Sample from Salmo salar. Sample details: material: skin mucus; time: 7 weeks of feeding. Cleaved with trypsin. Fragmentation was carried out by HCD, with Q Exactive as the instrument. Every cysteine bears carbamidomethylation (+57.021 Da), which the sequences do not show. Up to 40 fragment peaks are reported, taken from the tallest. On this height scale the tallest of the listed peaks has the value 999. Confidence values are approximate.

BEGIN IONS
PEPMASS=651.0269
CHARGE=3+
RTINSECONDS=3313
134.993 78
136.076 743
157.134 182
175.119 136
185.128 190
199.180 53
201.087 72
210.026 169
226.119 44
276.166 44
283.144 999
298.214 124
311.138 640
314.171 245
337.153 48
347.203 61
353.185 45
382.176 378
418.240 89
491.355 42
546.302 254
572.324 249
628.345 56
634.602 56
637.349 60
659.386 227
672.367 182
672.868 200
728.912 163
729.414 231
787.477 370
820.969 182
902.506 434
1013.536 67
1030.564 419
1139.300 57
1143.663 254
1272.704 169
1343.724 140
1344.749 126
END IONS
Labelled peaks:
175.119  y1 +R
276.166  y2 +T
347.203  y3 +A
418.240  y4 +A
546.302  y5 +Q
659.386  y6 +I
787.477  y7 +K
902.506  y8 +D
1030.564  y9 +Q
572.324  y10++ +L
1343.724  y12 +AE
672.367  y12++
728.912  y13++ +I
820.969  y15++ +AI
311.138  b2 +FY
382.176  b3 +A
1013.536  y9-NH3
283.144  a2
157.134  int AI-CO
185.128  int AI
201.087  int AE
298.214  int AII
314.171  int IAE
136.076  immonium Y
672.868  y12++ isotope
729.414  y13++ isotope
Match: FYAIIAELQDKIQAATR
Confidence: 99%
Theoretical neutral mass: 1950.0575 Da; Bonds covered: 14 of 16; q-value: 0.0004